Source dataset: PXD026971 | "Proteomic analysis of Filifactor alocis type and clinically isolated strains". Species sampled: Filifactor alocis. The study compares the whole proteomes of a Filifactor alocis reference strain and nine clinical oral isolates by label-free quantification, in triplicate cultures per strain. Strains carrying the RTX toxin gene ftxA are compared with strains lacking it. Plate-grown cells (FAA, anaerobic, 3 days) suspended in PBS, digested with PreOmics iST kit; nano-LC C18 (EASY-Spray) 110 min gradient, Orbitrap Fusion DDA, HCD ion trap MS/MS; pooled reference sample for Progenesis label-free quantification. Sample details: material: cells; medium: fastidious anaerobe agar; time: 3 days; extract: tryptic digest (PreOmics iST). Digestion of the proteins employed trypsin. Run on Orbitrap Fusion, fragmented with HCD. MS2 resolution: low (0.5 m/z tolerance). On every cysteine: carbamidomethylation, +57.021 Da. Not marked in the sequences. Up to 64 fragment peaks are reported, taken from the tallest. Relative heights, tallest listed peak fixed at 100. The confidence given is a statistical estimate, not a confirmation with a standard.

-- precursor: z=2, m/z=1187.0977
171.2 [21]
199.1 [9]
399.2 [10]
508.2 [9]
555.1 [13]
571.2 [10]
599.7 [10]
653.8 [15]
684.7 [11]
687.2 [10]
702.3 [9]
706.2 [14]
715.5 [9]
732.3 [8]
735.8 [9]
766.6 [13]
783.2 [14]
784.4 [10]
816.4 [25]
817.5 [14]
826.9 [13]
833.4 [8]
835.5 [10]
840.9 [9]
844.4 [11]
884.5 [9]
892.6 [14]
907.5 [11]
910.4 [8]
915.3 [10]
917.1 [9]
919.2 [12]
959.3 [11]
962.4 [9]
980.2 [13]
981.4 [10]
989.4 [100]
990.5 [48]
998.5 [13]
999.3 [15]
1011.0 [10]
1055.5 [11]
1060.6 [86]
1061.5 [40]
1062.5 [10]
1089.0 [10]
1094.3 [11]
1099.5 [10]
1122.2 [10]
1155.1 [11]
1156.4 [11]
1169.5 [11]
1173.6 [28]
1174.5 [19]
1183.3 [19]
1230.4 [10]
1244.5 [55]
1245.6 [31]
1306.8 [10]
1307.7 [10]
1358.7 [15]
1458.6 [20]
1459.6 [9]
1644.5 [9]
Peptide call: EQWNDGANTLAIAPGEVVVYAR
Chance of being right: 90%
PTMs: none; Calculated mass: 2372.1761 Da; Explained intensity: 51%; Order not shown by the fragments: E1-N8, T9-L10, P14-G15, V19-R22
Fragment ions:
508.2	y4
706.2	y6
783.2	b7-H2O
835.5	y7
915.3	b8
989.4	y9
990.5	y9 isotope
999.3	b9-NH3
1060.6	y10
1061.5	y10 isotope
1156.4	y11-NH3
1173.6	y11
1174.5	y11 isotope
1183.3	b11-NH3
1244.5	y12
1245.6	y12 isotope
1458.6	y14
1459.6	y14 isotope